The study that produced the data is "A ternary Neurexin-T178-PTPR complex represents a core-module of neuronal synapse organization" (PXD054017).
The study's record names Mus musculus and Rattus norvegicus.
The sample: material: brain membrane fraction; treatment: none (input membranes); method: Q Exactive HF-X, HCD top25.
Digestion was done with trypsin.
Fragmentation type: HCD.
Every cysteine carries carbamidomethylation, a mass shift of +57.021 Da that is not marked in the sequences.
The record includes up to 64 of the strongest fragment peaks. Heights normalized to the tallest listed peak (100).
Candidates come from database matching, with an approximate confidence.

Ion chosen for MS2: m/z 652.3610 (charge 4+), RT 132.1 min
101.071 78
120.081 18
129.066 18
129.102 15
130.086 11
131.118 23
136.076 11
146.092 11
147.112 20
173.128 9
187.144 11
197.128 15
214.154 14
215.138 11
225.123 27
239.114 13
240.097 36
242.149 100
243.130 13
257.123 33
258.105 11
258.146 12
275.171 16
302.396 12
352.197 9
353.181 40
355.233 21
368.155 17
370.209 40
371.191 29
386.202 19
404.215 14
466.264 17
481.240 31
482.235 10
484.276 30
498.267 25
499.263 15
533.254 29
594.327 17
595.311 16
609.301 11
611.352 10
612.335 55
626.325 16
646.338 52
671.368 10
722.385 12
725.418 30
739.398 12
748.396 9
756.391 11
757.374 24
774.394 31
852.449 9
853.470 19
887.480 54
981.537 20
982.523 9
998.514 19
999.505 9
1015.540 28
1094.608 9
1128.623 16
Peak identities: 147.11 -> y1 | 275.17 -> y2 | 404.22 -> y3 | 533.25 -> y4 | 646.34 -> y5 | 774.39 -> y6 | 887.48 -> y7 | 1015.54 -> y8 | 1128.62 -> y9 | 242.15 -> b2 | 355.23 -> b3 | 484.28 -> b4 | 612.34 -> b5 | 725.42 -> b6 | 853.47 -> b7 | 981.54 -> b8 | 1094.61 -> b9 | 129.10 -> y1-18 | 130.09 -> y1-17 | 258.15 -> y2-17 | 386.20 -> y3-18 | 756.39 -> y6-18 | 757.37 -> y6-17 | 998.51 -> y8-17 | 499.26 -> y8-18^2 | 748.40 -> y12-17^2 | 225.12 -> b2-17 | 466.26 -> b4-18 | 594.33 -> b5-18 | 595.31 -> b5-17 | 214.15 -> a2 | 215.14 -> internal-LE-28 | 240.10 -> internal-EQ-18 | 243.13 -> internal-LE | 257.12 -> internal-QQ | 258.11 -> internal-EQ | 353.18 -> internal-QLE-18 | 370.21 -> internal-QIQ | 371.19 -> internal-QLE | 498.27 -> internal-QIQQ | 101.07 -> Q immonium | 999.51 -> y8-17 M+1
Candidates: {"LQLEQIQQLQQQLQLQLEEQK": "almost certain, 99%"}
Molecular formula: C113H192N32O38
Theoretical neutral mass: 2605.4075 Da
Matched intensity: 79%
Backbone bonds with an ion: 17 of 20
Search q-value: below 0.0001
Taxon: Mus musculus